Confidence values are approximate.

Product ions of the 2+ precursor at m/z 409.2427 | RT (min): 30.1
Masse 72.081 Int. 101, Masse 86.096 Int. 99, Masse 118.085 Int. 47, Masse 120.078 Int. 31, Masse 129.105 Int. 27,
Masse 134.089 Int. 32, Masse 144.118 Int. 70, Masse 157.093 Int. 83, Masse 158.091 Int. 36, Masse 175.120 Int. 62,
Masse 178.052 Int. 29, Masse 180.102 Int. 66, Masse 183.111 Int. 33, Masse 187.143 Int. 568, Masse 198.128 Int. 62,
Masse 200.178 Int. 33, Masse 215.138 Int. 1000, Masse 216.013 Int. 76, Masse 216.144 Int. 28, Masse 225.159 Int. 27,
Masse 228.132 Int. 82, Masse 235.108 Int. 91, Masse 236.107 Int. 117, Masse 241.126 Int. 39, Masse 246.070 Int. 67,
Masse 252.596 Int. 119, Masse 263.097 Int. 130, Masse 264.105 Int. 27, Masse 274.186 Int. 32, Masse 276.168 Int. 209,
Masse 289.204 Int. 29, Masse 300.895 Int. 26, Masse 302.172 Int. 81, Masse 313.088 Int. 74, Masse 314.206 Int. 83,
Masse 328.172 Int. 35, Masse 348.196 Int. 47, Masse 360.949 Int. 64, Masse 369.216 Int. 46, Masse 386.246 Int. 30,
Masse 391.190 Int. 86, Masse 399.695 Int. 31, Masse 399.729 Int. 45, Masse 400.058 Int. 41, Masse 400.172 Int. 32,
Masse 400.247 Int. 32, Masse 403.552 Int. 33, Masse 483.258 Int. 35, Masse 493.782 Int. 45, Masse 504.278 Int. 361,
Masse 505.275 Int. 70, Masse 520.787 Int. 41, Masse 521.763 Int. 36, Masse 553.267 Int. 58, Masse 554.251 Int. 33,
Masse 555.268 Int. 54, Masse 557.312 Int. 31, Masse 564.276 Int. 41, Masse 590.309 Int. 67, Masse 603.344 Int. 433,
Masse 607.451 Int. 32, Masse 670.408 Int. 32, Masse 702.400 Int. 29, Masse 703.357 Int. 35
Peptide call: TLVIDTR (strong, 95%)
Modifications: none | Precursor mass error: +0.4 ppm | Explained intensity: 55% | Bond coverage: 5 of 6 | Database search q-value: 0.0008 | Order taken from the database: T1-L2
Ion assignments:
Masse 72.081 Int. 101 imm V, Masse 86.096 Int. 99 imm L/I, Masse 118.085 Int. 47 none, Masse 120.078 Int. 31 none, Masse 129.105 Int. 27 none,
Masse 134.089 Int. 32 none, Masse 144.118 Int. 70 none, Masse 157.093 Int. 83 none, Masse 158.091 Int. 36 y1-NH3, Masse 175.120 Int. 62 y1,
Masse 178.052 Int. 29 none, Masse 180.102 Int. 66 none, Masse 183.111 Int. 33 none, Masse 187.143 Int. 568 a2, Masse 198.128 Int. 62 none,
Masse 200.178 Int. 33 none, Masse 215.138 Int. 1000 b2, Masse 216.013 Int. 76 none, Masse 216.144 Int. 28 none, Masse 225.159 Int. 27 none,
Masse 228.132 Int. 82 none, Masse 235.108 Int. 91 none, Masse 236.107 Int. 117 none, Masse 241.126 Int. 39 none, Masse 246.070 Int. 67 none,
Masse 252.596 Int. 119 none, Masse 263.097 Int. 130 none, Masse 264.105 Int. 27 none, Masse 274.186 Int. 32 none, Masse 276.168 Int. 209 y2,
Masse 289.204 Int. 29 none, Masse 300.895 Int. 26 none, Masse 302.172 Int. 81 y5++, Masse 313.088 Int. 74 none, Masse 314.206 Int. 83 b3,
Masse 328.172 Int. 35 none, Masse 348.196 Int. 47 none, Masse 360.949 Int. 64 none, Masse 369.216 Int. 46 none, Masse 386.246 Int. 30 none,
Masse 391.190 Int. 86 y3, Masse 399.695 Int. 31 none, Masse 399.729 Int. 45 none, Masse 400.058 Int. 41 none, Masse 400.172 Int. 32 none,
Masse 400.247 Int. 32 none, Masse 403.552 Int. 33 none, Masse 483.258 Int. 35 none, Masse 493.782 Int. 45 none, Masse 504.278 Int. 361 y4,
Masse 505.275 Int. 70 none, Masse 520.787 Int. 41 none, Masse 521.763 Int. 36 none, Masse 553.267 Int. 58 none, Masse 554.251 Int. 33 none,
Masse 555.268 Int. 54 none, Masse 557.312 Int. 31 none, Masse 564.276 Int. 41 none, Masse 590.309 Int. 67 none, Masse 603.344 Int. 433 y5,
Masse 607.451 Int. 32 none, Masse 670.408 Int. 32 none, Masse 702.400 Int. 29 none, Masse 703.357 Int. 35 none

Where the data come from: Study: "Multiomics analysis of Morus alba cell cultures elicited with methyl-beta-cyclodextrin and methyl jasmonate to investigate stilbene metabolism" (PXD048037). Derived from Morus alba. The sample: material: suspension culture cells; extract: total protein, phenol extraction, tryptic digest; time: 24 h. Digestion protease: trypsin. MS/MS on 6550 iFunnel Q-TOF LC/MS, fragmentation by CID.